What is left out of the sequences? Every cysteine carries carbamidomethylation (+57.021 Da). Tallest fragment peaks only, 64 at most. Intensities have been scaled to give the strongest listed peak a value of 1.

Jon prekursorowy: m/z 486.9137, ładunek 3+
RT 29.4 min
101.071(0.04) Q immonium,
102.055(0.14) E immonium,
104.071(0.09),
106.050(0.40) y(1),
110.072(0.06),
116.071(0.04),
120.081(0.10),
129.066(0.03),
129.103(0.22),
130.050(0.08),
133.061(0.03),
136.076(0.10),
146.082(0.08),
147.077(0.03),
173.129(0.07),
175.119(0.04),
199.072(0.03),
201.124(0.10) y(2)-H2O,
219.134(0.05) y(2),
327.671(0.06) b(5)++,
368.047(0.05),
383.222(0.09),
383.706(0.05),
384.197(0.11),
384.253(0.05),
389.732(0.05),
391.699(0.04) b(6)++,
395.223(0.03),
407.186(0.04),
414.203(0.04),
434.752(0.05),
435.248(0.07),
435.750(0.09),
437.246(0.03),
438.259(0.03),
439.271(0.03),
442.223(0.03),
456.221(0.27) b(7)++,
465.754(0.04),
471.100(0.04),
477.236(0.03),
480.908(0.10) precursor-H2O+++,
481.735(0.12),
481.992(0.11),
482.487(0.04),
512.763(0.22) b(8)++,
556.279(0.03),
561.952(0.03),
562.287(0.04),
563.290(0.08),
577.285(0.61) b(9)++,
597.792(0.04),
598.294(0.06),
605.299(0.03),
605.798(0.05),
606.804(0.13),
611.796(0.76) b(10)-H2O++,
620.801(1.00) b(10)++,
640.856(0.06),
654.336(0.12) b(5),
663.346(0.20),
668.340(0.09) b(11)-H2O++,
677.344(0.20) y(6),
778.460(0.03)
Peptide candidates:
- RRPEDQELESLS (0.99)
PTMs: none | Share of listed intensity explained: 58% | Backbone bonds with an ion: 7 of 11 | Protein: Chromogranin-A (CHGA, P10645) | Protein positions: 427-438 | Observed mass: 1457.719 Da | Residues the ladder does not order: R1-D5

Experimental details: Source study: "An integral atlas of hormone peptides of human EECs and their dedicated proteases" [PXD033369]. Source species: Homo sapiens. Lysates: urea lysis, methanol/chloroform peptide extraction; supernatants acidified. Reduction/alkylation, Oasis HLB SPE. Nano-LC C18 (Poroshell 50 cm), 95 min gradient, Orbitrap Exploris 480 DDA, stepped HCD. Conditions of this sample: genotype: wild type. The peptides went into the measurement without being digested by a protease. Measurements were performed with Orbitrap Exploris 480 as the instrument.